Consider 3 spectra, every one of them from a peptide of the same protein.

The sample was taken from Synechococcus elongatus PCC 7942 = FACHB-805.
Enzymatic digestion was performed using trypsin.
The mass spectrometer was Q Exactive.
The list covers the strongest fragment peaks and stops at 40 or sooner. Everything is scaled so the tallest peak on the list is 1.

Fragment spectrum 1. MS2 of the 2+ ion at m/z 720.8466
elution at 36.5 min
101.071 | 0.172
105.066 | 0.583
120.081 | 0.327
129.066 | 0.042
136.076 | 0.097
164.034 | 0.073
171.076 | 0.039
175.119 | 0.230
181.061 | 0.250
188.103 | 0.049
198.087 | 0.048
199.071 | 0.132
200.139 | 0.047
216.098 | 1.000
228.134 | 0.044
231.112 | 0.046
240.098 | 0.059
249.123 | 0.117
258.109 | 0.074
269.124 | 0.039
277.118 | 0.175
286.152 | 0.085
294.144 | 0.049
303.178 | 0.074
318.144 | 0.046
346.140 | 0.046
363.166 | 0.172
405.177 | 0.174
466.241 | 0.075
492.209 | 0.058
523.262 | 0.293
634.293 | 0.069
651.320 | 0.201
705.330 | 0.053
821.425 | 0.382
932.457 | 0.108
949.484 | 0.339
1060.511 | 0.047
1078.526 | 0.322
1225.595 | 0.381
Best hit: SQFEQVAQGYQR
Confidence in the match: almost certain
Other possibilities: n/a
Assigned peaks: immonium Q = 101.07 | immonium F = 120.08 | immonium Y = 136.08 | y1 = 175.12 | a2 = 188.10 | b2-18 = 198.09 | b2-17 = 199.07 | internal QV-28 = 200.14 | b2 = 216.10 | internal QV = 228.13 | internal EQ-18 = 240.10 | internal FE-28 = 249.12 | internal EQ = 258.11 | internal FE = 277.12 | y2-17 = 286.15 | y2 = 303.18 | b3-17 = 346.14 | b3 = 363.17 | internal QFE = 405.18 | y3 = 466.24 | b4 = 492.21 | y4 = 523.26 | y5-17 = 634.29 | y5 = 651.32 | y6-17 = 705.33 | y7 = 821.43 | y8-17 = 932.46 | y8 = 949.48 | y9-18 = 1060.51 | y9 = 1078.53 | y10 = 1225.60

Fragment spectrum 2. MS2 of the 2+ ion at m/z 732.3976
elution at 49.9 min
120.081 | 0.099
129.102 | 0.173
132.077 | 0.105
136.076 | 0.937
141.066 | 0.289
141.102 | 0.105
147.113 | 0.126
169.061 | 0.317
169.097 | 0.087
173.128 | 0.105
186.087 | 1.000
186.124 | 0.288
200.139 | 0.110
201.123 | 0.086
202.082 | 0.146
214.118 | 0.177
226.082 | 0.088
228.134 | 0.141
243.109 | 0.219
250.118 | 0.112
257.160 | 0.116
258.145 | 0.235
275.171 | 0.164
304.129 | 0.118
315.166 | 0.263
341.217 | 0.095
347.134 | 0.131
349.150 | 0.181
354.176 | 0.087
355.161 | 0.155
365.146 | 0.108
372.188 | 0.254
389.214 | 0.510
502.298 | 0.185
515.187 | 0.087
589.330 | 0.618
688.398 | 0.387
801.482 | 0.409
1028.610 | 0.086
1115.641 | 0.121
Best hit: ANYSNILVSINQK
Confidence in the match: almost certain
Other possibilities: n/a
Assigned peaks: y1-18 = 129.10 | immonium Y = 136.08 | y1 = 147.11 | b2-17 = 169.06 | internal SI-28 = 173.13 | b2 = 186.09 | internal NI-28 = 200.14 | internal SI = 201.12 | internal SN = 202.08 | internal NI = 228.13 | internal NQ = 243.11 | y2-18 = 257.16 | y2-17 = 258.15 | y2 = 275.17 | internal SNI = 315.17 | internal NIL = 341.22 | internal NYS-18 = 347.13 | b3 = 349.15 | internal NYS = 365.15 | y3-17 = 372.19 | y3 = 389.21 | y4 = 502.30 | y5 = 589.33 | y6 = 688.40 | y7 = 801.48 | y9 = 1028.61 | y10 = 1115.64

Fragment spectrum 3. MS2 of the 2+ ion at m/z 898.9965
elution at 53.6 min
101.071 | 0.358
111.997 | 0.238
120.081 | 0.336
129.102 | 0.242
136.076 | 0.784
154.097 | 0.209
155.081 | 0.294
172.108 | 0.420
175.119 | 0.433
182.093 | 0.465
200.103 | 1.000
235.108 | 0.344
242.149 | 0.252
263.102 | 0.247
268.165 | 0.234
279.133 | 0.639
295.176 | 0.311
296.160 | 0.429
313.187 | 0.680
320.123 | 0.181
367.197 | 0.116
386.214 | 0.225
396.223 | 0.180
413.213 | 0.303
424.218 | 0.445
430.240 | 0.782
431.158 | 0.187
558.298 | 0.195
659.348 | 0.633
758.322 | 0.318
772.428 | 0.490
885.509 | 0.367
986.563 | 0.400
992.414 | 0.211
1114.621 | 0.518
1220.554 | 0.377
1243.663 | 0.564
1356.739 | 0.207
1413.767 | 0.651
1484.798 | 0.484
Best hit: QAIAGLEQTLITQPASR
Confidence in the match: almost certain
Other possibilities: n/a
Assigned peaks: a1 = 101.07 | a2 = 172.11 | y1 = 175.12 | b2-18 = 182.09 | b2 = 200.10 | internal IAG = 242.15 | b3-18 = 295.18 | b3-17 = 296.16 | b3 = 313.19 | b4-17 = 367.20 | y4-17 = 413.21 | b5-17 = 424.22 | y4 = 430.24 | y5 = 558.30 | y6 = 659.35 | y7 = 772.43 | y8 = 885.51 | y9 = 986.56 | y10 = 1114.62 | y11 = 1243.66 | y12 = 1356.74 | y13 = 1413.77 | y14 = 1484.80

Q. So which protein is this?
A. DZANK-type domain-containing protein (Synpcc7942_1402, Q31ND7).

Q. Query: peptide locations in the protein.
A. ANYSNILVSINQK (135-147), QAIAGLEQTLITQPASR (206-222), SQFEQVAQGYQR (232-243).

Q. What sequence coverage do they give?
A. Together they cover 42 out of 419 residues (10%).